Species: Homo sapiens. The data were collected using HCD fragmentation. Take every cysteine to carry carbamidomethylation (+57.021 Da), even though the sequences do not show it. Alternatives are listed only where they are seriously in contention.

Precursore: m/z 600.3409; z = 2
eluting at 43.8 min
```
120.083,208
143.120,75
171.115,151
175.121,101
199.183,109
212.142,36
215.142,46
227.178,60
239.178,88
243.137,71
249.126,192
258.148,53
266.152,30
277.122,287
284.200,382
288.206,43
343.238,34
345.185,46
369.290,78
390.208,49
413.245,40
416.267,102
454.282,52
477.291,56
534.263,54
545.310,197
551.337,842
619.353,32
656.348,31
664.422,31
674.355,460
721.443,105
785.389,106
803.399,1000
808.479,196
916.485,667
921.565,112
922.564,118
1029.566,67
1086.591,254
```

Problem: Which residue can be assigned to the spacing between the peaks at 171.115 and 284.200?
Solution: Subtraction gives 113.085, which matches the residue mass of leucine or isoleucine (L/I) (113.084).

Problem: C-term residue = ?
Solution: Arginine, R.

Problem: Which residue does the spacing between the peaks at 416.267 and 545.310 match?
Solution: Here the gap is 129.043, a match for glutamate (E) with its residue mass of 129.043.

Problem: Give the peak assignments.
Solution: 175.121 = y1 +R, 288.206 = y2 +L, 416.267 = y3 +Q, 545.310 = y4 +E, 674.355 = y5 +E, 803.399 = y6 +E, 916.485 = y7 +L, 1029.566 = y8 +L, 1086.591 = y9 +G, 171.115 = b2 +LG, 284.200 = b3 +L, 656.348 = y5-H2O, 785.389 = y6-H2O, 143.120 = a2, 199.183 = internal-LL-CO, 215.142 = internal-LE-CO, 227.178 = internal-LL, 243.137 = internal-LE, 413.245 = internal-GLLE

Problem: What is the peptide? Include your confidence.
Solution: LGLLEEEQLR, confident

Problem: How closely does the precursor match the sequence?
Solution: The m/z should be 600.3352 in theory, so the error is +9.6 ppm.

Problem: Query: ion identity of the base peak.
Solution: m/z 803.399 is assigned as y6, that is, the last 6 residues (EEEQLR), charge 1+.